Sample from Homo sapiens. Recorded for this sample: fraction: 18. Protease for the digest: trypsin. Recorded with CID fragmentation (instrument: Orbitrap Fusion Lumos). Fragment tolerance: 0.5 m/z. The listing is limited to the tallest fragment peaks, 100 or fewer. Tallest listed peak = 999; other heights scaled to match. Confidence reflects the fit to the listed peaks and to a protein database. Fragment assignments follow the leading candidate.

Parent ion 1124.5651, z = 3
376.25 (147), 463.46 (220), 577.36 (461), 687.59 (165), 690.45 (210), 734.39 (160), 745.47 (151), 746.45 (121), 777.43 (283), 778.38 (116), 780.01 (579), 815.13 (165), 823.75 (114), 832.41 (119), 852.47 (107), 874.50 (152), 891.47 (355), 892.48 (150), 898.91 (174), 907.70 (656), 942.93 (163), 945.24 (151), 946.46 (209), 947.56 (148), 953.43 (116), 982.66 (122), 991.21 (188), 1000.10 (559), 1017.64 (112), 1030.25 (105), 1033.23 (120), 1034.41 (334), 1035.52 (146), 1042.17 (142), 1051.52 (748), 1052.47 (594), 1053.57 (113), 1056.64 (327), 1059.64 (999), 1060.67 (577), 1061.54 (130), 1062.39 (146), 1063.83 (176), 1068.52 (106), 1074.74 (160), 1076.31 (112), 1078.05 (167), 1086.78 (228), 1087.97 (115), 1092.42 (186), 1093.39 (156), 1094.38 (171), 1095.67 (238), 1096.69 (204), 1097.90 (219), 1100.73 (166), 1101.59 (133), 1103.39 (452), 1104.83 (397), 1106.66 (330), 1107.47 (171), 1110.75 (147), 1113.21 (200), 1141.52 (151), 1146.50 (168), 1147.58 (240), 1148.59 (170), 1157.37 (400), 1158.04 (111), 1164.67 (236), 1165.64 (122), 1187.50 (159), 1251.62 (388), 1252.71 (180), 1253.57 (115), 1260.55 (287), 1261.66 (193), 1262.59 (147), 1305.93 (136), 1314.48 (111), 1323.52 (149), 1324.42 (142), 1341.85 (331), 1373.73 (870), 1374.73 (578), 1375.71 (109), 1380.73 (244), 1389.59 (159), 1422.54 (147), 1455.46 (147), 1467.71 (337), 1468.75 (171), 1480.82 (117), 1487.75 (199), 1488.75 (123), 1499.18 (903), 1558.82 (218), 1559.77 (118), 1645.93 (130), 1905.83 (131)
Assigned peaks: y1 376.25 | y3 577.36 | y4 690.45 | y5 777.43 | y6 891.47 | y7 1051.52 | y8 1164.67 | y9 1251.62 | y10 1380.73 | y11 1467.71 | y11++ 734.39 | y14++ 907.70 | y15++ 942.93 | y16++ 1000.10 | y17++ 1056.64 | y19++ 1157.37 | b5 745.47 | b6 832.41 | b7 946.46 | b8 1059.64 | b10 1260.55 | b11 1373.73 | b12 1487.75 | b13 1558.82 | b13++ 780.01 | b14 1645.93 | b14++ 823.75 | b16++ 953.43 | b19++ 1104.83 | b23++ 1341.85 | b25++ 1455.46 | b26++ 1499.18 | y6-NH3 874.50 | y8-NH3 1147.58 | b19-H2O++ 1095.67 | b9 or y8-H2O 1146.50 | y5 isotope 778.38 | y6 isotope 892.48 | b7 isotope 947.56 | y7 isotope 1052.47 | b8 isotope 1060.67 | y8-NH3 isotope 1148.59 | y8 isotope 1165.64 | y9 isotope 1252.71 | b10 isotope 1261.66 | b11 isotope 1374.73 | y11 isotope 1468.75 | b12 isotope 1488.75 | b13 isotope 1559.77
Proposed sequence: [TMT6plex]-TLSDVSNISNINASC[Carbamidomethyl]VSESIC[Carbamidomethyl]NSLNSK[TMT6plex] (0.99)
Modified residues: a TMT 6/10/11-plex tag on the N-terminus, carbamidomethylation on C15, carbamidomethylation on C21 and a TMT 6/10/11-plex tag on K27
Formula: C132[13C]8H237N37[15N]2O52S2
Calculated mass: 3370.6750 Da
Mass error: -0.5 ppm
Intensity explained: 65%
Backbone bonds with an ion: 20 of 26
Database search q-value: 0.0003
Species: Homo sapiens
Observed mass: 3370.673 Da